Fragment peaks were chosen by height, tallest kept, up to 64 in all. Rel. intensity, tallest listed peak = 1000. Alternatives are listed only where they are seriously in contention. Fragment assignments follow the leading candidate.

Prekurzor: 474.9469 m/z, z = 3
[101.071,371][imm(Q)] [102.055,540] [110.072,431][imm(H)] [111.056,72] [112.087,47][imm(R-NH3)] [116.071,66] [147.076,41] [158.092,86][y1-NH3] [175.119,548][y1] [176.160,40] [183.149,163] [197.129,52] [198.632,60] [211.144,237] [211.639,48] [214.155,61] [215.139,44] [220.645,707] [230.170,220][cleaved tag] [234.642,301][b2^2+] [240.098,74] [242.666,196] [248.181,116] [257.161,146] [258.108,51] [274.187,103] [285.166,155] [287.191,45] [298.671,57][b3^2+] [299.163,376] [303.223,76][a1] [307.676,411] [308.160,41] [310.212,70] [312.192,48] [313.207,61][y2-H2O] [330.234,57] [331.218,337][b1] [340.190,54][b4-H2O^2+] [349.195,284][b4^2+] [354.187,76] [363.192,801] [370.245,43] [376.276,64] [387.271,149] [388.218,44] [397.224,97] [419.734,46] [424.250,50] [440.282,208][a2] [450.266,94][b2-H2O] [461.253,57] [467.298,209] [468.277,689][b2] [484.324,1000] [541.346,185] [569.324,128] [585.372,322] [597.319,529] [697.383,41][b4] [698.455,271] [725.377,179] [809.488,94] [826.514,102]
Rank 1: [TMT6plex]-THQTQPGIRR
Match confidence: more likely than not
Measured neutral mass: 1421.819 Da

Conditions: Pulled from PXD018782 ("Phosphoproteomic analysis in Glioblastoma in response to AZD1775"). The sample material stems from Homo sapiens. Enzyme used for proteolysis: trypsin. How were the ions fragmented? By HCD.